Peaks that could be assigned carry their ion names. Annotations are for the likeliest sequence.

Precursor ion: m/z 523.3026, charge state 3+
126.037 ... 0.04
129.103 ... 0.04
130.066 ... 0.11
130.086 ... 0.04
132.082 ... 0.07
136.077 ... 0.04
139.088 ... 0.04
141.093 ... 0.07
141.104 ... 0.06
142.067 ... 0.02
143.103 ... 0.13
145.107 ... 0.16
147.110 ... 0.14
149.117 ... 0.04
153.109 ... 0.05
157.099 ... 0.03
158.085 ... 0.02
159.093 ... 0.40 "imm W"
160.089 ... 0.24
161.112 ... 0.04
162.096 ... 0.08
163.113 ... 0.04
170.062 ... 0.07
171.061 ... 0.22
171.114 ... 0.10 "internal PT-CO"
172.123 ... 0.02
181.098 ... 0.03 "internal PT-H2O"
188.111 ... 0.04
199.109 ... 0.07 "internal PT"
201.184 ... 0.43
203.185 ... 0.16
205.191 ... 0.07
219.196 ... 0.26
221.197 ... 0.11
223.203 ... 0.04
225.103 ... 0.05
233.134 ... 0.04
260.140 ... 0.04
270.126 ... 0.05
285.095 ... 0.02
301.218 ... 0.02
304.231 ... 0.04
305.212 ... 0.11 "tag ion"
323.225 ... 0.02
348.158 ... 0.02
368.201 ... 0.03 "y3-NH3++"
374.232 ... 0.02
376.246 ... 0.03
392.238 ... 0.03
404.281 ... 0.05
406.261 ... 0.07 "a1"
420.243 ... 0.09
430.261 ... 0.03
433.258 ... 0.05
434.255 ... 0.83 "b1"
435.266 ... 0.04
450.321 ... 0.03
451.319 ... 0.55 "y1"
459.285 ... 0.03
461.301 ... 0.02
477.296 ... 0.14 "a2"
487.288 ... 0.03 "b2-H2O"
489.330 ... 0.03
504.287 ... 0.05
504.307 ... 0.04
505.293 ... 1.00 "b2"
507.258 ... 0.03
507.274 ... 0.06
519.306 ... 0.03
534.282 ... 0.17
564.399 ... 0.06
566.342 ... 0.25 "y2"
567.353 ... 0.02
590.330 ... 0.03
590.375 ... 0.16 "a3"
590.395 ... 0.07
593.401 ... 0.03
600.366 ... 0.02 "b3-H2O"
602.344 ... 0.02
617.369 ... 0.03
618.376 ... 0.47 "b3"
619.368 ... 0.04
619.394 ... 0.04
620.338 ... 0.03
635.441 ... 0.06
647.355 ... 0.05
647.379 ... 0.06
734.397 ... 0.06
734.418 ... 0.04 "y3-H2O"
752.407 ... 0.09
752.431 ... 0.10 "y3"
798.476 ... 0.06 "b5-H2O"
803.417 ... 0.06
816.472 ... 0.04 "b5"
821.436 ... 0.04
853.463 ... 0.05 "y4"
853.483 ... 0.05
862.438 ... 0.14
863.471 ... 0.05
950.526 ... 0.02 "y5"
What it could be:
#1 (itraq8)-EALPTWDK(itraq8) | 99%
Mods: an iTRAQ 8-plex tag on the N-terminus and an iTRAQ 8-plex tag on K8
Precursor error: -0.5 ppm
Cleavages seen: 7 of 7
From protein: COP9 signalosome complex subunit 4 (Cops4, O88544)
Residues: 365-372
Order taken from the database: none

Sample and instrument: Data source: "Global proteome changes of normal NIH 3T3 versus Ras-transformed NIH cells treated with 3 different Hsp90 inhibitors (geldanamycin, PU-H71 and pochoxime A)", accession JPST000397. The biological source of the sample is Mus musculus. Experimental condition: material: cultured fibroblast cells; time: 24 h treatment; medium: DMEM with 10% fetal bovine serum; mixed in run: normal NIH-3T3 and Ras-transformed NIH-3T3 cells treated with vehicle (DMSO), geldanamycin, PU-H71 or pochoxime A. Digest: trypsin. Spectra were acquired on TripleTOF 5600.